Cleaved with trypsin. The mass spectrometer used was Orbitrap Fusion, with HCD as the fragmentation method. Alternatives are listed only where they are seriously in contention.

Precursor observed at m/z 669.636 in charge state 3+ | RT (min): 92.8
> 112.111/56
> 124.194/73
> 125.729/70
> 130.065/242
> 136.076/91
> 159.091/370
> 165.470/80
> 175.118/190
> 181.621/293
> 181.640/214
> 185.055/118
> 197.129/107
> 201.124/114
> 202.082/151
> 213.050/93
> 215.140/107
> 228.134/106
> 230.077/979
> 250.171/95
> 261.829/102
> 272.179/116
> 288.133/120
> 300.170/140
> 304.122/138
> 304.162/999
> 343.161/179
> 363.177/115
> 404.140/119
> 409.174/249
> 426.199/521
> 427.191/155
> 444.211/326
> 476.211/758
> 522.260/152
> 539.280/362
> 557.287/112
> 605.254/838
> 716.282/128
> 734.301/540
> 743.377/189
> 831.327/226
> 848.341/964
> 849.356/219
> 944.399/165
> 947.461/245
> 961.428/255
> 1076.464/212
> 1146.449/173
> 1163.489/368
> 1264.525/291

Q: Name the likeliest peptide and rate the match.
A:
  DNLTLWTSDLNEEGDER, 99%

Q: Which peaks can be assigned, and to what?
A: 159.091 [W immonium], 175.118 [y1], 197.129 [int. LT-H2O], 202.082 [a2], 213.050 [b2-NH3], 215.140 [int. LT], 228.134 [int. NL], 230.077 [b2], 272.179 [int. LW-CO], 288.133 [int. WT], 300.170 [int. LW], 304.162 [y2], 343.161 [b3], 426.199 [b4-H2O], 444.211 [b4], 476.211 [y4], 539.280 [b5-H2O], 557.287 [b5], 605.254 [y5], 716.282 [y6-H2O], 734.301 [y6], 743.377 [b6], 831.327 [y7-NH3], 848.341 [y7], 944.399 [y8-NH3], 961.428 [y8], 1076.464 [y9], 1146.449 [y10-NH3], 1163.489 [y10], 1264.525 [y11]

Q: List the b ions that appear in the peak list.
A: b2, b3, b4, b5 and b6.

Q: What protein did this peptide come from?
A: 14-3-3-like protein GF14 epsilon (GRF10, P48347), residues 227 to 243 (not unique: other genes encoding it, 2).

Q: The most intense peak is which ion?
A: The annotation at m/z 304.162 is y2, which stands for the last 2 residues (ER), charge 1+.